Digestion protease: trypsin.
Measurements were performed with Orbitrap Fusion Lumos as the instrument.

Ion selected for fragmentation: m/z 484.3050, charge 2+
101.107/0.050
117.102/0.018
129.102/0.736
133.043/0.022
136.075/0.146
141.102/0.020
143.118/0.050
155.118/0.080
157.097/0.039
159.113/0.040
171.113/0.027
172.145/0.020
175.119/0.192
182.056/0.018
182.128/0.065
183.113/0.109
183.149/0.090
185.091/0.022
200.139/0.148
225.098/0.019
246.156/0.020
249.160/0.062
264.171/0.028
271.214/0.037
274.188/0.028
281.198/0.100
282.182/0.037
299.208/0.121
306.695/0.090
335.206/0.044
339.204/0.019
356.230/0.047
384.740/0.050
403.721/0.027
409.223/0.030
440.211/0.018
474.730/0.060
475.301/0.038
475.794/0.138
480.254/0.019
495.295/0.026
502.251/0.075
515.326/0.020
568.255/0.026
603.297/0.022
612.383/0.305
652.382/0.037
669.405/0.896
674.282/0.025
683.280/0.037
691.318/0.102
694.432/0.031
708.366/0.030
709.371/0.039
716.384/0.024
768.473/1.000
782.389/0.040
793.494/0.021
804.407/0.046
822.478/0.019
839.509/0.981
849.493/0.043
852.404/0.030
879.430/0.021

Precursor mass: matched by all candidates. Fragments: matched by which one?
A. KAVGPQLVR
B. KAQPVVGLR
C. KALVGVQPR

Option: A; peptide: KAVGPQLVR.

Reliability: firm
Ions assigned:
| m/z | ion |
|---|---|
| 101.11 | a1 |
| 129.10 | int. VG-CO |
| 143.12 | int. AV-CO |
| 157.10 | int. VG |
| 171.11 | int. AV |
| 172.15 | a2 |
| 175.12 | y1 |
| 182.13 | b2-H2O |
| 183.11 | b2-NH3 |
| 200.14 | b2 |
| 271.21 | a3 |
| 274.19 | y2 |
| 281.20 | b3-H2O |
| 282.18 | b3-NH3 |
| 299.21 | b3 |
| 306.70 | y5++ |
| 335.21 | y6++ |
| 339.20 | b4-NH3 |
| 356.23 | b4 |
| 384.74 | y7++ |
| 475.30 | p-H2O++ |
| 475.79 | p-NH3++ |
| 515.33 | y4 |
| 612.38 | y5 |
| 652.38 | y6-NH3 |
| 669.41 | y6 |
| 694.43 | b7 |
| 768.47 | y7 |
| 793.49 | b8 |
| 822.48 | y8-NH3 |
| 839.51 | y8 |